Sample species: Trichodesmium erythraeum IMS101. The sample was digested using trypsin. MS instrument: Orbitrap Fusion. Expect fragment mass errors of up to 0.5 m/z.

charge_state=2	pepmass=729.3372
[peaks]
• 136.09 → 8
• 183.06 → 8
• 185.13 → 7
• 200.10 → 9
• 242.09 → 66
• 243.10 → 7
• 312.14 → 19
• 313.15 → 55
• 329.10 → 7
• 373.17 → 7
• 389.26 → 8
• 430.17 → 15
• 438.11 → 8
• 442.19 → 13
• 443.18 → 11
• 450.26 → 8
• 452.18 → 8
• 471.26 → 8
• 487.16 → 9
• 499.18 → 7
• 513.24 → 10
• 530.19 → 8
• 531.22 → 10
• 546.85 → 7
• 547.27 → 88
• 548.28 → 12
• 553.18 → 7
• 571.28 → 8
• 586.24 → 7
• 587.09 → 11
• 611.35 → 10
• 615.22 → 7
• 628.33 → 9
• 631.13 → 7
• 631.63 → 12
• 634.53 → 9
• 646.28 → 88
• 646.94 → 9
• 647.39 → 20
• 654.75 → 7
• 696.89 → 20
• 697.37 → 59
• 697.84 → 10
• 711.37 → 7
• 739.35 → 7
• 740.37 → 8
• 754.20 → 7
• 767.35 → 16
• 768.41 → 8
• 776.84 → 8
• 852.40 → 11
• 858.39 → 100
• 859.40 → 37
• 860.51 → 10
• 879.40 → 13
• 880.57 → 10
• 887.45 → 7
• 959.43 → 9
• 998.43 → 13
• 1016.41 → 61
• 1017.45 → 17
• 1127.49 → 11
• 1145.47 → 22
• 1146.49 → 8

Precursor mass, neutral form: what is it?
Computed: 1456.660 Da. Method: (m/z − 1.00728) × 2.

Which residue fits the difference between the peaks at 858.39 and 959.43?
Gap of 101.04 observed, consistent with residue mass 101.05 for threonine (T).

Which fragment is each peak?
y4 (450.26) | y5 (547.27) | y6 (646.28) | y8 (858.39) | y8²⁺ (430.17) | y9 (959.43) | y10 (1016.41) | y11 (1145.47) | b2 (242.09) | b3 (313.15) | b4 (442.19) | b5 (499.18) | b7 (697.37) | y5-NH3 (530.19) | y6-H2O (628.33) | y10-H2O (998.43) | y11-H2O (1127.49) | y5 isotope (548.28) | y8 isotope (859.40) | y10 isotope (1017.45) | y11 isotope (1146.49)

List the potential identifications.
(ac)-AQAEGTPDVPSMGR (confidence 0.99)

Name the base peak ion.
The ion y8 gives the peak at m/z 858.39; it corresponds to the last 8 residues (PDVPSMGR), charge 1+.

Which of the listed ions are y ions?
y4, y5, y6, y8, y9, y10 and y11.